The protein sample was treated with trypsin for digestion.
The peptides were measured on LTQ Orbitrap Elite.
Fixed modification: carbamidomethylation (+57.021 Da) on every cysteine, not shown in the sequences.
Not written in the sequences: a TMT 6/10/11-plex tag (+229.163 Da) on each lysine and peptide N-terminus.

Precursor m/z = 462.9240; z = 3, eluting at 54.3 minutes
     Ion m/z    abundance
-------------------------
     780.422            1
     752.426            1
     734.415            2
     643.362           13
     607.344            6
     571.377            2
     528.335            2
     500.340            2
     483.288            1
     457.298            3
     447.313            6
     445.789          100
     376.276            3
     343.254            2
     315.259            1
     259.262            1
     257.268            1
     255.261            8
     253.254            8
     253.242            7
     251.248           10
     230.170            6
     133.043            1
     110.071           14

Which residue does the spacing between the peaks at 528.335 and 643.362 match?
A gap of 115.027 fits aspartate (D), residue mass 115.027.

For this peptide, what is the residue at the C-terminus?
Lysine (K)

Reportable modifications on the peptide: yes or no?
No, nothing to report.

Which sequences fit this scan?
LGGADHCAK [0.99]

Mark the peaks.
mz,ion
110.07,Imm-H
133.04,Imm-C(cam)
230.17,whole tag
315.26,a1
343.25,b1
376.28,y1
447.31,y2
457.30,b3
500.34,a4
528.34,b4
607.34,y3
643.36,b5
752.43,a6
780.42,b6